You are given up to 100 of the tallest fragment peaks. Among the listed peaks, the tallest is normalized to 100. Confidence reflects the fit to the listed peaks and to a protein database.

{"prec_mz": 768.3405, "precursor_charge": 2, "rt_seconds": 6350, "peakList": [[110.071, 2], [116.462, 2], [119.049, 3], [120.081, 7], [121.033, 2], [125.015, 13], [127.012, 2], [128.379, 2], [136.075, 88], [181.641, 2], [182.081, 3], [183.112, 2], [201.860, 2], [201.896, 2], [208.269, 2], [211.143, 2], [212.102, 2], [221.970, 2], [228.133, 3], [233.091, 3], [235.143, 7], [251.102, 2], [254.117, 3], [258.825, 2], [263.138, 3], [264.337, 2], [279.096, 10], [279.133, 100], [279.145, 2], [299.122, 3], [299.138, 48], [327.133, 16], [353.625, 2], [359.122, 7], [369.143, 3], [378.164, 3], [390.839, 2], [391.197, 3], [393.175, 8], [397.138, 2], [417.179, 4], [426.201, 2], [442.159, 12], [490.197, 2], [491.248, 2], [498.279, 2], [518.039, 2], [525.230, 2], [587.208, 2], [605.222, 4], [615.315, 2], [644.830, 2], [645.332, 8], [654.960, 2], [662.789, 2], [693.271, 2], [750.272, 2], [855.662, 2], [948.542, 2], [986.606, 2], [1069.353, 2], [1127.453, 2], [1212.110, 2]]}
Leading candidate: YYYYDYVLNPY
Est. probability: 0.95
Lower-ranked matches: none
Modifications: none; Calculated mass: 1534.6656 Da; Explained intensity: 72%; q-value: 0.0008; Stretches of unproven order: Y4-L8
Identified fragments: y2 = 279.13; Imm-Y = 136.08; a2 = 299.14; b2 = 327.13; internal YYD = 442.16; internal YD = 279.10; y3 = 393.18; internal YV-28 = 235.14; internal YYYD = 605.22; internal LN = 228.13; internal YV = 263.14; y1 = 182.08; internal DYV = 378.16; b3 = 490.20; internal YD-28 = 251.10; b5-18 = 750.27; internal DYVL = 491.25; internal NP = 212.10

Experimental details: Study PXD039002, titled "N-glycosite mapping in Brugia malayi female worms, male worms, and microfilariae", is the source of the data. Sample species: Brugia malayi. The sample: material: whole worms; time: adult female; treatment: PNGase F deglycosylation in 18O water; extract: total tryptic peptides (no enrichment). Proteins were digested with trypsin. The instrument in this experiment was Q Exactive; ions were fragmented by HCD.